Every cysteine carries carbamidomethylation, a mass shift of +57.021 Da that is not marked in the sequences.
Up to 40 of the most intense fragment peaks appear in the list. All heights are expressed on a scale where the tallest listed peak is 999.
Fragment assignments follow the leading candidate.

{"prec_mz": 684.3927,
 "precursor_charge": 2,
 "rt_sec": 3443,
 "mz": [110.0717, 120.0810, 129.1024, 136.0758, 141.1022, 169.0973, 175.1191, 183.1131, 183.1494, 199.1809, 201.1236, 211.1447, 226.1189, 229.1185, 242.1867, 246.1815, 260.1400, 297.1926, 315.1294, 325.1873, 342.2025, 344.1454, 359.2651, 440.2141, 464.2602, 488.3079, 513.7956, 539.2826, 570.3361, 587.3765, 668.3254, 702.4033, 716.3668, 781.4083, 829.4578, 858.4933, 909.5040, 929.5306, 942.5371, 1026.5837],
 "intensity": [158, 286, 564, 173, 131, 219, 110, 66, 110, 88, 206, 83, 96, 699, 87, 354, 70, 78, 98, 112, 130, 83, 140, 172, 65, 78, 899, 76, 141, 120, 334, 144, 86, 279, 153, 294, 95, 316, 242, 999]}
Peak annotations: 246.18 y2, 359.27 y3, 488.31 y4, 587.38 y5, 702.40 y6, 858.49 y8, 929.53 y9, 1026.58 y10, 513.80 y10++, 570.34 y11++, 229.12 b2, 342.20 b3, 781.41 b8, 201.12 a2, 141.10 int. PA-CO, 169.10 int. PA, 183.15 int. LP-CO, 211.14 int. LP, 226.12 int. PAG, 242.19 int. IK, 325.19 int. PAGV, 344.15 int. DVE, 440.21 int. PAGVD, 539.28 int. PAGVDV
Top candidate: LDLPAGVDVEIKV (confidence 99%)
Modified residues: none
Calculated monoisotopic mass: 1366.7708 Da
Error: +0.0 ppm
Backbone bonds with an ion: 9 of 12
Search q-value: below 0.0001
Protein's organism: Cupriavidus necator
Observed mass: 1366.771 Da

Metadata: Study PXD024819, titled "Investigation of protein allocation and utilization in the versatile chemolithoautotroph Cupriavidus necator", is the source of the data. The analysed material came from Cupriavidus necator H16. The study asks how the chemolithoautotroph Cupriavidus necator H16 allocates its proteome across growth conditions. Cells were grown in chemostats limited by fructose, formate, succinate or ammonium, with the dilution (growth) rate raised stepwise from 0.05 to 0.25 per hour. Steady-state proteomes were quantified label-free and used to constrain a resource balance analysis model. Bead-beating lysis in urea/TEAB, DTT reduction, chloroacetamide alkylation, Lys-C and trypsin digestion, SPE cleanup; nanoLC C18 (50 cm) 90 min gradient on Q Exactive HF, data-dependent top-8 acquisition, label-free. The sample: strain: H16 (DSM 428); genome: GCA_000009285.2; material: whole cells; setting: chemostat steady state; medium: minimal medium, ammonium limitation (fructose carbon source); dilution rate: 0.20 per hour. Proteolysis was carried out with trypsin. The instrument was Q Exactive HF, and the fragmentation method was HCD.